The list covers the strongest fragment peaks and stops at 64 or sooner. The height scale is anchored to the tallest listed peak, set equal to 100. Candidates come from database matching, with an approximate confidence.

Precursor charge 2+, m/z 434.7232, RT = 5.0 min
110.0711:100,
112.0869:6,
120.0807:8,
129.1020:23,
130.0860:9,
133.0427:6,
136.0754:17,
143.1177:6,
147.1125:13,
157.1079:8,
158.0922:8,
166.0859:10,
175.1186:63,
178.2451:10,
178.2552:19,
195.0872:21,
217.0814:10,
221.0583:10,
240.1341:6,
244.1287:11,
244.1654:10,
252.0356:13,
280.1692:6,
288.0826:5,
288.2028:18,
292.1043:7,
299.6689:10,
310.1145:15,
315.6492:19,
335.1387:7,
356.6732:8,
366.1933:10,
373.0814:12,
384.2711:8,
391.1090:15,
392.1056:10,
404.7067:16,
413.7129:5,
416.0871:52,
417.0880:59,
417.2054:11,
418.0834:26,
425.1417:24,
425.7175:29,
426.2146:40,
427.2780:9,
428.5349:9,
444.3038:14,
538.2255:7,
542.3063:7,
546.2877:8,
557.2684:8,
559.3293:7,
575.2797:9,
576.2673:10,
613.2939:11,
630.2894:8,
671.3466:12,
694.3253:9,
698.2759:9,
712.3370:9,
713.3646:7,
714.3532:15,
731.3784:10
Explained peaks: none made
Possible peptides: no reliable match
Neutral mass: 867.432 Da

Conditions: The specimen is from Homo sapiens. The peptides come from proteins digested with trypsin. Fragmentation: HCD; instrument: Orbitrap Fusion Lumos.